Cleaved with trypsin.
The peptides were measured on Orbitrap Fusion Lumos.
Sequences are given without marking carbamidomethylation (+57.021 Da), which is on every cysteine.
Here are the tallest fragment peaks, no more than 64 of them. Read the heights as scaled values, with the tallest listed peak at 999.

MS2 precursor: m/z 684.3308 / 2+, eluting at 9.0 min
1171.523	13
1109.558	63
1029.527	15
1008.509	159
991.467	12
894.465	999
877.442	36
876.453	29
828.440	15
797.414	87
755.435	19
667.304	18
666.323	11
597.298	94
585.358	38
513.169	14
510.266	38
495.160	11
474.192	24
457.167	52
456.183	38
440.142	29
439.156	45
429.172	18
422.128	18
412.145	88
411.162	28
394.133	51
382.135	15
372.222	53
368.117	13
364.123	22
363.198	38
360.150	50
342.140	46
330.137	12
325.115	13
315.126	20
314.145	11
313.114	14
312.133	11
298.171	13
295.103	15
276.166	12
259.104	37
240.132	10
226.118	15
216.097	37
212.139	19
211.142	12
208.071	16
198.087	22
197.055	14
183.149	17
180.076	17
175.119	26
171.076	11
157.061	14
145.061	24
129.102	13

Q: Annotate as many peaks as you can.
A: y1 (175.119) | y2 (276.166) | y3 (363.198) | y4 (510.266) | y5 (597.298) | y7 (797.414) | y8 (894.465) | y9 (1008.509) | y10 (1109.558) | b2 (145.061) | b3 (259.104) | b4 (360.150) | b5 (474.192) | y8-H2O (876.453) | y8-NH3 (877.442) | b4-H2O (342.140) | b5-H2O (456.183) | b5-NH3 (457.167) | b7-H2O (666.323) | b7-NH3 (667.304) | internal PL-CO (183.149) | internal NT-H2O (198.087) | internal PL (211.142) | internal NT (216.097) | internal NTN (330.137)

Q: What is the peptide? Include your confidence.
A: SGNTNPLSSFSTR
Estimated probability: 99%